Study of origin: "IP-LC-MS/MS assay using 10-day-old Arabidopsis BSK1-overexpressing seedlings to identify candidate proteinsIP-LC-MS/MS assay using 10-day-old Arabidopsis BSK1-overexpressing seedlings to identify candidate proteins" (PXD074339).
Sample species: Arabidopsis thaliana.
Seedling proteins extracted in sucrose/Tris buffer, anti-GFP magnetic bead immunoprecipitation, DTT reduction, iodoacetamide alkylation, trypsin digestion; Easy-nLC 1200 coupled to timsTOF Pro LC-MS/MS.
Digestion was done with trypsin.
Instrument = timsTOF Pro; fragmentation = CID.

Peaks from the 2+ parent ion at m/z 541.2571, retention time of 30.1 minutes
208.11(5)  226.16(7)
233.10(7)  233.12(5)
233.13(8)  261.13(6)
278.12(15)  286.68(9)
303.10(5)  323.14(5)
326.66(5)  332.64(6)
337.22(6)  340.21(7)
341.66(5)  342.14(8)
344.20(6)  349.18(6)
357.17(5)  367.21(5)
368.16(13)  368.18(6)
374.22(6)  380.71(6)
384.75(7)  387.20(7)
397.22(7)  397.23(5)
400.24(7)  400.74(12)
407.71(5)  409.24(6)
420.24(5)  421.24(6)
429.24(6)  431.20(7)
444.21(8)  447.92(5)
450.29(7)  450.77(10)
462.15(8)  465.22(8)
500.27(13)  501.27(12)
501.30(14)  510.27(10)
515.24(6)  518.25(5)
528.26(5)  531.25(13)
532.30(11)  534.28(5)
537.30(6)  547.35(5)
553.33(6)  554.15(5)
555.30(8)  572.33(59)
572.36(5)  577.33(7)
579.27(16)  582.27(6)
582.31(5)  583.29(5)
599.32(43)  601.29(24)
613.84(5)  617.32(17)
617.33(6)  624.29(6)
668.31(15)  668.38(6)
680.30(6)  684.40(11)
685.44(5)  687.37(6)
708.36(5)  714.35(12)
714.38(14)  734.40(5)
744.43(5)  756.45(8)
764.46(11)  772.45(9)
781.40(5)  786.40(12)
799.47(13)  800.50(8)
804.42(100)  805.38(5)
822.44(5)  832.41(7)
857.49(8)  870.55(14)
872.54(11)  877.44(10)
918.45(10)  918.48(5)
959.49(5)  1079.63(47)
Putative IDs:
#1 YNPKNPYW, 95%
Modified residues: none | Formula: C53H68N12O13 | Calculated mass: 1080.5029 Da | Precursor mass error: -3.0 ppm | Cleavages seen: 6 of 7 | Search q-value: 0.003 | Observed mass: 1080.500 Da | Specificity: one end was not made by the enzyme | Order taken from the database: P3-K4
Peak labels:
b2 278.12
b6-NH3^2 349.18
y2 368.16
y3 465.22
y4 579.27
b5 617.32
b6 714.35
y6 804.42
b7 877.44
y7 918.45